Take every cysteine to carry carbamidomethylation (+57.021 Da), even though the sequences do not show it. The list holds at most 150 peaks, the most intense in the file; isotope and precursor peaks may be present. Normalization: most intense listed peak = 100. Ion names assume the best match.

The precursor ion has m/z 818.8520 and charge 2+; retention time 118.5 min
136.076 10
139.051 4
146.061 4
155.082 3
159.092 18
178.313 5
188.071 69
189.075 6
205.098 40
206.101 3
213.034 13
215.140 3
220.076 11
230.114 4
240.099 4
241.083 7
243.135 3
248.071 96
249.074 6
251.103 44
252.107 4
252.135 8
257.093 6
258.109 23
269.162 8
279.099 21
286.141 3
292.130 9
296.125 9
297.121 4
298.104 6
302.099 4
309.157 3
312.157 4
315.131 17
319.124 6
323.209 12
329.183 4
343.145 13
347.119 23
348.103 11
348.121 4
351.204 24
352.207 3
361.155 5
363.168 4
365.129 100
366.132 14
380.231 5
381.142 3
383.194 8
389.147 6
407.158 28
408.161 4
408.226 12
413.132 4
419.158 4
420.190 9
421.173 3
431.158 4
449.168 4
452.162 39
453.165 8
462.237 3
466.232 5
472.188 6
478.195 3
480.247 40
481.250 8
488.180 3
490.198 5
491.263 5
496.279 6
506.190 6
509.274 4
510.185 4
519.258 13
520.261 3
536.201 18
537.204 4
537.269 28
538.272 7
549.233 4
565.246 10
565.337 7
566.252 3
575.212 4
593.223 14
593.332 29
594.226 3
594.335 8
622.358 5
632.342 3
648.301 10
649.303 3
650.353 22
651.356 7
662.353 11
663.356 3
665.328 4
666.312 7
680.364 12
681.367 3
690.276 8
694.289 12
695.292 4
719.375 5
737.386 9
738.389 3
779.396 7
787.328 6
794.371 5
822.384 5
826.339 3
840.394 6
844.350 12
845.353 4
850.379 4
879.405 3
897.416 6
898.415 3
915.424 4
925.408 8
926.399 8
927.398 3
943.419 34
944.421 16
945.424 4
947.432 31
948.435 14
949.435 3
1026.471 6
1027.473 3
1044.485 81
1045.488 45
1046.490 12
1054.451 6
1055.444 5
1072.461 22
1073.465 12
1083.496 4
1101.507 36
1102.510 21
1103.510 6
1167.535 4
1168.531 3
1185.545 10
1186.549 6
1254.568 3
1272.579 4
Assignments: 136.08 (immonium Y), 155.08 (internal GP), 159.09 (immonium W), 205.10 (y1+), 206.10 (y1+ isotope), 215.14 (internal EI-CO), 220.08 (internal SC-CO), 230.11 (internal QE-CO), 240.10 (internal QE-H2O), 243.14 (internal EI), 248.07 (internal SC), 249.07 (internal SC isotope), 251.10 (a2+), 252.11 (a2+ isotope), 252.14 (internal GPP), 258.11 (internal QE), 279.10 (b2+), 286.14 (internal GVE), 292.13 (internal YQ), 297.12 (internal QEG-H2O), 309.16 (internal GPPG), 315.13 (internal QEG), 343.15 (internal ISC-H2O), 347.12 (y2-H2O+), 348.12 (y2-H2O+ isotope), 351.20 (internal PPGV), 352.21 (internal PPGV isotope), 361.16 (internal ISC), 365.13 (y2+), 366.13 (y2+ isotope), 383.19 (internal PGVE), 389.15 (b3-H2O+), 407.16 (b3+), 408.16 (b3+ isotope), 421.17 (internal YQE), 452.16 (y3+), 453.17 (y3+ isotope), 478.20 (internal YQEG), 480.25 (internal PPGVE), 481.25 (internal PPGVE isotope), 490.20 (internal EISC), 496.28 (internal PGVEI), 536.20 (b4+), 537.20 (b4+ isotope), 565.25 (y4+), 566.25 (y4+ isotope), 575.21 (b5-H2O+), 593.22 (b5+), 593.33 (internal PPGVEI), 594.23 (b5+ isotope), 594.34 (internal PPGVEI isotope), 690.28 (b6+), 694.29 (y5+), 695.29 (y5+ isotope), 787.33 (b7+), 826.34 (b8-H2O+), 844.35 (b8+), 845.35 (b8+ isotope), 850.38 (y7+), 915.42 (a9+), 925.41 (b9-H2O+), 926.40 (b9-NH3+), 927.40 (b9-NH3+ isotope), 943.42 (b9+), 944.42 (b9+ isotope), 945.42 (b9+ 2nd isotope), 947.43 (y8+), 948.44 (y8+ isotope), 949.44 (y8+ 2nd isotope), 1026.47 (y9-H2O+), 1027.47 (y9-H2O+ isotope), 1044.49 (y9+), 1045.49 (y9+ isotope), 1046.49 (y9+ 2nd isotope), 1054.45 (b10-H2O+), 1072.46 (b10+), 1073.47 (b10+ isotope), 1083.50 (y10-H2O+), 1101.51 (y10+), 1102.51 (y10+ isotope), 1103.51 (y10+ 2nd isotope), 1167.54 (b11-H2O+), 1168.53 (b11-H2O+ isotope), 1185.55 (b11+), 1186.55 (b11+ isotope), 1254.57 (b12-H2O+), 1272.58 (b12+)
Hits: {"DYQEGPPGVEISCW": 0.99}
PTMs: only the fixed ones | Share of listed intensity explained: 72% | Backbone bonds with an ion: 12 of 13 | Observed mass: 1635.689 Da | Order taken from the database: D1-Y2

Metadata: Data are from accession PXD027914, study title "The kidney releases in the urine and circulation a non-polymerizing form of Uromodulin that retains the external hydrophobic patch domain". Organism of origin: Homo sapiens. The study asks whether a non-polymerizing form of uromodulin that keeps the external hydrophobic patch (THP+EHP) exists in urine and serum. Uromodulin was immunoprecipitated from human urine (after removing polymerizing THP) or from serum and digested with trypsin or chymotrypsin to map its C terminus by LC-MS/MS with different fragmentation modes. Experimental condition: method: Orbitrap Fusion Lumos, chymotrypsin digest, EThcD. Enzyme: chymotrypsin. Dissociation method: HCD.